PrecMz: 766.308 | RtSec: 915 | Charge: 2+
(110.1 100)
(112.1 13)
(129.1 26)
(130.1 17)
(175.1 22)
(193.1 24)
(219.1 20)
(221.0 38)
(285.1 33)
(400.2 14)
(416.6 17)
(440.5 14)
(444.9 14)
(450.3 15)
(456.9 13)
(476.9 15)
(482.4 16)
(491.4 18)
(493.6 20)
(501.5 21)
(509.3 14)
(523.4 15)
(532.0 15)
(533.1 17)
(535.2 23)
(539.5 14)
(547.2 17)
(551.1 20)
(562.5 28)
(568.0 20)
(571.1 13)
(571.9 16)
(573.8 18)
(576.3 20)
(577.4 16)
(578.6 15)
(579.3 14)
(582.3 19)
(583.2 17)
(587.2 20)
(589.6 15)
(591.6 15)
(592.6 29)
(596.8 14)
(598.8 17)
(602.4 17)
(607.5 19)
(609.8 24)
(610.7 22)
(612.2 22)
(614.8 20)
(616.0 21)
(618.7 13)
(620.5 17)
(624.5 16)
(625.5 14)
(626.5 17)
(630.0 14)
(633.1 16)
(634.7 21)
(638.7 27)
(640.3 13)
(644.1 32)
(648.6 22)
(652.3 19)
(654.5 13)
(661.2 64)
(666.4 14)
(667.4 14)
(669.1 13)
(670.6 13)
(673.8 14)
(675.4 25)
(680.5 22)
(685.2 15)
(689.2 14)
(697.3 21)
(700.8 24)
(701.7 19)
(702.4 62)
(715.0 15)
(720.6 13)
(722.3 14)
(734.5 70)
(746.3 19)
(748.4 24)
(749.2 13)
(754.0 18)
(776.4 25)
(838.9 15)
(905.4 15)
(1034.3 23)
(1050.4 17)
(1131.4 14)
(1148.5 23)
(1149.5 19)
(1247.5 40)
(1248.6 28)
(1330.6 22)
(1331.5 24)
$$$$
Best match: HM[+15.9949]VNEEDENQDR
ID confidence: firm
Other possibilities: nothing close
Elemental formula: C58H90N20O27S | Calculated mass: 1530.6005 Da | Bond coverage: 7 of 11 | Taxon: Mus musculus | Precursor neutral mass: 1530.601 Da | Stretches of unproven order: H1-M2, E8-D11
Peak assignments: y1+ at 175.1; b2+ at 285.1; y3-H2O+ at 400.2; y10++ at 624.5; y5+ at 661.2; y6+ at 776.4; y7+ at 905.4; y8+ at 1034.3; y9+ at 1148.5; y9+ isotope at 1149.5; y10+ at 1247.5; y10+ isotope at 1248.6

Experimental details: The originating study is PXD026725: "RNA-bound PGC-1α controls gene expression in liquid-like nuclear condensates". Species: Mus musculus. Proteolytic enzyme: trypsin. Expect fragment mass errors of up to 0.5 m/z.